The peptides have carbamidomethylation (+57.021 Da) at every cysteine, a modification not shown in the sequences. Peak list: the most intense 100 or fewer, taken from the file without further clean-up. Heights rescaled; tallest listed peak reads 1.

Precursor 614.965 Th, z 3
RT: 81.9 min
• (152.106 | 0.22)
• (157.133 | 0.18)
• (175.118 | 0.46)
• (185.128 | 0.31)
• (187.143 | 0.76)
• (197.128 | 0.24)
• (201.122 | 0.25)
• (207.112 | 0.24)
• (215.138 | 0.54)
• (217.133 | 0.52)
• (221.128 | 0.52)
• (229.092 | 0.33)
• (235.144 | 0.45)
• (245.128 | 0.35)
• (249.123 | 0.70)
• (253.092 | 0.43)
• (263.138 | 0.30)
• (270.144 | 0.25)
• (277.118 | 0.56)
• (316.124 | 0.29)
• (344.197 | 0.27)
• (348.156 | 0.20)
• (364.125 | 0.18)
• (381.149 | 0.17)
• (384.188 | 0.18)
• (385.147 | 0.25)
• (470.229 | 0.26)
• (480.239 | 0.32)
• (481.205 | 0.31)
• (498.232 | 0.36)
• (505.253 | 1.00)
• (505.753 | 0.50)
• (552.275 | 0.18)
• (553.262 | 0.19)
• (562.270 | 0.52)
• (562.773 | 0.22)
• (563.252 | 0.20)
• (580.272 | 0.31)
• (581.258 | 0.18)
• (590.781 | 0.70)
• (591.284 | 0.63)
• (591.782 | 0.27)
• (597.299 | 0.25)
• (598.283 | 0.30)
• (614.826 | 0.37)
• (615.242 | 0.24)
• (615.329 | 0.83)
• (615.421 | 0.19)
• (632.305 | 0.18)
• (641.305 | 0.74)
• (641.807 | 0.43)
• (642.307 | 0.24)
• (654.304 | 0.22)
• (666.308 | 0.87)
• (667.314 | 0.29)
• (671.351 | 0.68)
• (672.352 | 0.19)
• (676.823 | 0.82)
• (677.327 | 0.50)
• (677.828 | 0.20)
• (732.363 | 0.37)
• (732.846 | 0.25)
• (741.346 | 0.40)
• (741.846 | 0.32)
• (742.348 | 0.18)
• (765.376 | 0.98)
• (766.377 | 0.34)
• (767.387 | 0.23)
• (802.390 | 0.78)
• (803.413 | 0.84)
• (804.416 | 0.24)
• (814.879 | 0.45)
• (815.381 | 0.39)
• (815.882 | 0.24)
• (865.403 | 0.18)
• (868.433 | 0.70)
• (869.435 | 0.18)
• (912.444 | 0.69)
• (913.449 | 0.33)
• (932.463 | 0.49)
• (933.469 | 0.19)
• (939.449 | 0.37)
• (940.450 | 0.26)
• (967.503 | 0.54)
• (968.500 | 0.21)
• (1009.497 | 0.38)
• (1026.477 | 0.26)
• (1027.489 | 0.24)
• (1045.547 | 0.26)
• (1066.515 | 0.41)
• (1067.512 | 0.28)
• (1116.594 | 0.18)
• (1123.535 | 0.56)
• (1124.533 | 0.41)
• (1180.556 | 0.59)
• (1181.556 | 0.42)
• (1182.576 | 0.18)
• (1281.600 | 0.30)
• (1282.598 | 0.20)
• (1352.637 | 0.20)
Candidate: LTFEATGPSHMSFYVR
ID confidence: 0.99
Mods: none; Matched intensity: 42%; Backbone bonds with an ion: 12 of 15; Taxon: Homo sapiens; Observed mass: 1841.873 Da; Order taken from the database: S12-V15
Peak labels: y1 at 175.118, a2 at 187.143, b2-H2O at 197.128, b2 at 215.138, b3-H2O at 344.197, FEA internal at 348.156, y7++ at 470.229, y9-H2O++ at 553.262, y9++ at 562.270, y9++ isotope at 562.773, y10++ at 590.781, y10++ isotope at 591.284, y10++ 2nd isotope at 591.782, y11-H2O++ at 632.305, y11++ at 641.305, y11++ isotope at 641.807, y11++ 2nd isotope at 642.307, y5 at 671.351, y5 isotope at 672.352, y12++ at 676.823, y12++ isotope at 677.327, y12++ 2nd isotope at 677.828, y13++ at 741.346, y13++ isotope at 741.846, y13++ 2nd isotope at 742.348, y6 at 802.390, y14++ at 814.879, y14++ isotope at 815.381, y14++ 2nd isotope at 815.882, y15++ at 865.403, y7 at 939.449, y7 isotope at 940.450, y8 at 1026.477, y8 isotope at 1027.489, y9 at 1123.535, y9 isotope at 1124.533, y10 at 1180.556, y10 isotope at 1181.556, y11 at 1281.600, y11 isotope at 1282.598, y12 at 1352.637

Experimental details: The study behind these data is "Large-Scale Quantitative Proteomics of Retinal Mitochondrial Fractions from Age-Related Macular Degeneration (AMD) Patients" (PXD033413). organism=Homo sapiens. Digest: trypsin. The experiment used Orbitrap Fusion Lumos as its mass spectrometer.